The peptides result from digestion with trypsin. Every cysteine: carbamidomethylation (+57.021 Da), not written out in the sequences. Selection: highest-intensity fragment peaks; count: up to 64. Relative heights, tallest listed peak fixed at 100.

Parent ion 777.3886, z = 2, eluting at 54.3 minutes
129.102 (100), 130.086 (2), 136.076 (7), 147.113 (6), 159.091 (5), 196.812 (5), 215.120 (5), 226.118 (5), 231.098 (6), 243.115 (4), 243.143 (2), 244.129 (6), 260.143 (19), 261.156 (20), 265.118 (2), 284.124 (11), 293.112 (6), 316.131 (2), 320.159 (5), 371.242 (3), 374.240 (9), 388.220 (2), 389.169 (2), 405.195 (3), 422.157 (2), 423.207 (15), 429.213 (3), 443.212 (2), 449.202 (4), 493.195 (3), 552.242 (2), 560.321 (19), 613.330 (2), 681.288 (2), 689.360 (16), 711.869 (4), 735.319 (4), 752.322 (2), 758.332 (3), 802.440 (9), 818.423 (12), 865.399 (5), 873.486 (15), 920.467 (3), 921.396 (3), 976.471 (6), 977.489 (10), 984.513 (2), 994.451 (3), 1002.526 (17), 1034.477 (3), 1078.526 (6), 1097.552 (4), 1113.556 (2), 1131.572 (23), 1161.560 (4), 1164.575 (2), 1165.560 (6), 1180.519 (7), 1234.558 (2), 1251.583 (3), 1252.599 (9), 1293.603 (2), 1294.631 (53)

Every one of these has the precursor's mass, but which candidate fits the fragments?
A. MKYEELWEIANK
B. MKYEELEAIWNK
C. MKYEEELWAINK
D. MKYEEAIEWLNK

Best fit: D
b and y ions with a match: 12 for A, 14 for B, 14 for C and 20 for D.

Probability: 0.99
Fragment ions:
147.113 → y1
261.156 → y2
374.240 → y3
560.321 → y4
689.360 → y5
802.440 → y6
873.486 → y7
1002.526 → y8
1131.572 → y9
1294.631 → y10
711.869 → y11++
260.143 → b2
423.207 → b3
552.242 → b4
681.288 → b5
752.322 → b6
865.399 → b7
994.451 → b8
1180.519 → b9
1293.603 → b10
129.102 → y1-H2O
130.086 → y1-NH3
243.143 → y2-H2O
244.129 → y2-NH3
984.513 → y8-H2O
1113.556 → y9-H2O
243.115 → b2-NH3
405.195 → b3-H2O
265.118 → int. YE-CO
293.112 → int. YE
316.131 → int. EW
422.157 → int. YEE
429.213 → int. IEW
443.212 → int. EEAI
493.195 → int. YEEA
136.076 → immonium Y
159.091 → immonium W
Likely interfering peptide: DSVSSTGTPFWSGPK [z=2] - y4 388.220, b4 389.169, b8 735.319, y7 818.423, y11 1164.575